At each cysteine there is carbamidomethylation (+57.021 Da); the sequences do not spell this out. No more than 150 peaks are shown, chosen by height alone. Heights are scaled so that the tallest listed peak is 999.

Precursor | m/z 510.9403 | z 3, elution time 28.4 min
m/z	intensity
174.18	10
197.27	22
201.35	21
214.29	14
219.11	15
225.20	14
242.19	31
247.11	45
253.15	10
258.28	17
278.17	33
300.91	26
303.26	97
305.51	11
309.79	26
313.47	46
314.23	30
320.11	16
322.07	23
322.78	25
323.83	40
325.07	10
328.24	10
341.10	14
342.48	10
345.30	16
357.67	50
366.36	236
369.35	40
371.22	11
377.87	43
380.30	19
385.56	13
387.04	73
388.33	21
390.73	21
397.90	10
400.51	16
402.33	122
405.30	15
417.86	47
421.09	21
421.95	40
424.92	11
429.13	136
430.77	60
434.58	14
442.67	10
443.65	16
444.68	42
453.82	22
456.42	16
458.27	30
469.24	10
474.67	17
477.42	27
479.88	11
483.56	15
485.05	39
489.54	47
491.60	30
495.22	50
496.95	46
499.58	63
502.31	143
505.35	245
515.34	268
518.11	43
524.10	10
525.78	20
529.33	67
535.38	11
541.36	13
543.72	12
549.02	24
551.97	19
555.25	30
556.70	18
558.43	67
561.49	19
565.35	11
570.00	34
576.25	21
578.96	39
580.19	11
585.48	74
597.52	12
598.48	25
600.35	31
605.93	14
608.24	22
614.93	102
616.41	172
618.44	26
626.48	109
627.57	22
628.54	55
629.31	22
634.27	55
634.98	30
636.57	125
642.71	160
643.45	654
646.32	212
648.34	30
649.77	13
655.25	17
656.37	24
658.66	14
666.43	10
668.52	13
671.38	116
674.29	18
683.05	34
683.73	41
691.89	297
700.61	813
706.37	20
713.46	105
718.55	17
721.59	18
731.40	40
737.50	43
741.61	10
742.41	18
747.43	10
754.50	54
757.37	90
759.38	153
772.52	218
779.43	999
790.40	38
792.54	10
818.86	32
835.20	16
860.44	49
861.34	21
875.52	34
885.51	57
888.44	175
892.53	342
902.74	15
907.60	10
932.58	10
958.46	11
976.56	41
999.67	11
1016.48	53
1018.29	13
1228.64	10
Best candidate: MDDRQIEQLVRK (confidence 99%)
Modifications: none | Chemical formula: C63H111N21O21S | Calculated mass: 1529.7984 Da | Precursor error: +0.4 ppm | Intensity explained: 40% | Bonds covered: 9 of 11 | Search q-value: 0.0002
Peaks accounted for: b2 = 247.11, y2 = 303.26, y3 = 402.33, y10³⁺ = 429.13, prec-H2O³⁺ = 505.35, y4 = 515.34, y9²⁺ = 585.48, b10²⁺ = 614.93, y5-NH3 = 626.48, y5-NH3 M+1 = 627.57, y10²⁺ = 642.71, y5 = 643.45, b5 = 646.32, y11²⁺ = 700.61, b6 = 759.38, y6 = 772.52, y7 = 885.51, b7 = 888.44, b8 = 1016.48

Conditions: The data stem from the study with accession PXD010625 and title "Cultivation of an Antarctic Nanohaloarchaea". Sample conditions: run type: fraction series; organism: Candidatus Nanohaloarchaeum antarcticus with Halorubrum lacusprofundi (enrichment co-culture); material: cells (whole cell protein extract); extract: SDS-PAGE gel slice, in-gel trypsin digest; fraction: gel slice below 52 kDa. Proteins were subjected to digestion with trypsin. The peptides were measured on Orbitrap Fusion Lumos. Fragment m/z values are accurate only to about 0.5.